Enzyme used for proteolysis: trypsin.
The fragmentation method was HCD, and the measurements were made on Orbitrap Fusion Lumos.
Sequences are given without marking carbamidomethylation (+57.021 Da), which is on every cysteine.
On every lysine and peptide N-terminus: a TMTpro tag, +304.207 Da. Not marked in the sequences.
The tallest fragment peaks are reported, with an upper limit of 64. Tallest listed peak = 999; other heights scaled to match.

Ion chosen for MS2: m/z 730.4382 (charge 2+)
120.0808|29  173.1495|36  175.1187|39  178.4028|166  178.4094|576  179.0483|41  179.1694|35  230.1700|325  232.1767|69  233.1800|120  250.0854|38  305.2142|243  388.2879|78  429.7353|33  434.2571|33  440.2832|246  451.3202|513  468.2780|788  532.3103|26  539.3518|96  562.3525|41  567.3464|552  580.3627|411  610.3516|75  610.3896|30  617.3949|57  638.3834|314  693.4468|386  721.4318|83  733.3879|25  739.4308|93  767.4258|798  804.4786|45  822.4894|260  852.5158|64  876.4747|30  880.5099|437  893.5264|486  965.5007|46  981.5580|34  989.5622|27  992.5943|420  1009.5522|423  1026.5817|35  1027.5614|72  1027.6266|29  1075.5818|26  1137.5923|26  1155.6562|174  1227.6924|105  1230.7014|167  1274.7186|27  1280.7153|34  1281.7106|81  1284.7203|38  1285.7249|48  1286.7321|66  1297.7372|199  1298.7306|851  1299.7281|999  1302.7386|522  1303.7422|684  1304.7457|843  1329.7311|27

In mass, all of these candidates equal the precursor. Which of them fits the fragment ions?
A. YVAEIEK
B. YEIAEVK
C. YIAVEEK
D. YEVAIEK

Option: A; peptide: YVAEIEK. Matched b and y fragment ions: 12 for A, 4 for B, 6 for C and 8 for D.

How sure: confident, 99%
Annotation:
m/z 767.4258: b(4)
m/z 468.2780: b(1)
m/z 567.3464: b(2)
m/z 451.3202: y(1)
m/z 893.5264: y(5)
m/z 880.5099: b(5)
m/z 1009.5522: b(6)
m/z 992.5943: y(6)
m/z 580.3627: y(2)
m/z 693.4468: y(3)
m/z 638.3834: b(3)
m/z 822.4894: y(4)
m/z 440.2832: a(1)
m/z 305.2142: cleaved tag
m/z 539.3518: a(2)
m/z 739.4308: a(4)
m/z 721.4318: parent-H2O(2+)
m/z 852.5158: a(5)
m/z 804.4786: y(4)-H2O
m/z 562.3525: y(2)-H2O
m/z 981.5580: a(6)
m/z 610.3896: a(3)